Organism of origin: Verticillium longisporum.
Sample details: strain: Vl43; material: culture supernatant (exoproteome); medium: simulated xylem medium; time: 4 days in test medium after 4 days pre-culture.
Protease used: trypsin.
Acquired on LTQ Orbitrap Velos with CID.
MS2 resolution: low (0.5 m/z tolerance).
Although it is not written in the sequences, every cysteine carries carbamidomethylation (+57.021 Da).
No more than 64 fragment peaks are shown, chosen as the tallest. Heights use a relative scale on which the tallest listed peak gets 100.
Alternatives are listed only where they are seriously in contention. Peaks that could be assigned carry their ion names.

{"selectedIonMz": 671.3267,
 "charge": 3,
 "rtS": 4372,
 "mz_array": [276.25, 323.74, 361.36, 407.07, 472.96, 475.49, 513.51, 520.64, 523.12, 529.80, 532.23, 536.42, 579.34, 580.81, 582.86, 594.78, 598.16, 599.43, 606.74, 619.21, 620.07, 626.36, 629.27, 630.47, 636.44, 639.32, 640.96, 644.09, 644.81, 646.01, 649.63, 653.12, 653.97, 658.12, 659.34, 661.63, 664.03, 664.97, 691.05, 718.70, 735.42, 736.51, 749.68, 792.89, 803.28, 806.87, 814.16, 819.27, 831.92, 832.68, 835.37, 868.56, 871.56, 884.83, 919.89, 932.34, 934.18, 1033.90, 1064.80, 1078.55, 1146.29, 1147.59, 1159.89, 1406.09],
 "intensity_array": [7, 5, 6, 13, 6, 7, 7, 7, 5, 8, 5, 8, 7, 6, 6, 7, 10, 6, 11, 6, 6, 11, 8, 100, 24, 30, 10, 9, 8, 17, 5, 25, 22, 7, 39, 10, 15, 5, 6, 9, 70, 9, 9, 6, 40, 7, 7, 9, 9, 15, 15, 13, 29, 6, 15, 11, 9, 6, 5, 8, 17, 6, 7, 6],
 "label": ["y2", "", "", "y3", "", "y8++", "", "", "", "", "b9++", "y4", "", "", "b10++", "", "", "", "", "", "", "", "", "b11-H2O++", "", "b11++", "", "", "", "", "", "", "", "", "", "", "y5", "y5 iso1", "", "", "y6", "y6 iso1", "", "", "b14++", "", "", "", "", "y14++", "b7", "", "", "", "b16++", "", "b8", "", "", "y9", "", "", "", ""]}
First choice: M[Oxidation]SLVMAWVETIAQEMTR
Posterior probability: 50%
Other possibilities: MSLVM[Oxidation]AWVETIAQEMTR (confidence 45%)
The doubt is over which residue is modified.
Measured neutral mass: 2010.958 Da